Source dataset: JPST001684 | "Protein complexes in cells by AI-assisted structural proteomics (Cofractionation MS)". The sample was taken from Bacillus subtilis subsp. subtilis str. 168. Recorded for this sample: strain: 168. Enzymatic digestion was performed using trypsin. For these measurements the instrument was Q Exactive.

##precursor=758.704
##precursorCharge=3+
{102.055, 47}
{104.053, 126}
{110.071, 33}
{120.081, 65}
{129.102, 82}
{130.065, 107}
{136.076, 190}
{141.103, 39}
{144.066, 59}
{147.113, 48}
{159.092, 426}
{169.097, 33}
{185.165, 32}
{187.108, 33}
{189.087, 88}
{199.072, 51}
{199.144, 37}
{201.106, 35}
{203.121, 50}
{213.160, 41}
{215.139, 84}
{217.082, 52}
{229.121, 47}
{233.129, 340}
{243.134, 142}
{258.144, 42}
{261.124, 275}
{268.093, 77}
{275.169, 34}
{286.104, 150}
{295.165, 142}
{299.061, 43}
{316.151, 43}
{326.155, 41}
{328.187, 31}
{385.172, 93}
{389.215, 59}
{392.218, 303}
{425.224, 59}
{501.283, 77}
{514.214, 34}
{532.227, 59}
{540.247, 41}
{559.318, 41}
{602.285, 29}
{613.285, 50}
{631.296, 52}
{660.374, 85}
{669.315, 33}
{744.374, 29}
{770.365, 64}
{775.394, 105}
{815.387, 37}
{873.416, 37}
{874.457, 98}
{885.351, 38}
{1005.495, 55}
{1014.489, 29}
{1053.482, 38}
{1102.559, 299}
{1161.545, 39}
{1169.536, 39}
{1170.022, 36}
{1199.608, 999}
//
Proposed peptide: DTSVEVIEMAPPMVDTGLNQK
How sure: confident, 99%
Mods: none
Bonds covered: 15 of 20
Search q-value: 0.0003
Protein's organism: Bacillus subtilis
Stretches of unproven order: D1-T2, S3-E5, M9-A10, G17-L18
Fragment ions: 102.055 -> imm(E), 104.053 -> imm(M), 129.102 -> y1-H2O, 141.103 -> internal AP-CO, 147.113 -> y1, 169.097 -> internal AP, 185.165 -> internal VI-CO, 187.108 -> internal SV, 189.087 -> a2, 199.072 -> b2-H2O, 213.160 -> internal VI, 215.139 -> internal IE-CO, 217.082 -> b2, 243.134 -> internal IE, 258.144 -> y2-NH3, 275.169 -> y2, 286.104 -> b3-H2O, 316.151 -> internal SVE, 326.155 -> internal PPM, 328.187 -> internal VEV, 385.172 -> b4-H2O, 389.215 -> y3, 425.224 -> internal PPMV, 514.214 -> b5-H2O, 532.227 -> b5, 540.247 -> internal PPMVD, 559.318 -> y5, 613.285 -> b6-H2O, 631.296 -> b6, 660.374 -> y6, 744.374 -> b7, 775.394 -> y7, 873.416 -> b8, 874.457 -> y8, 1005.495 -> y9, 1102.559 -> y10, 1199.608 -> y11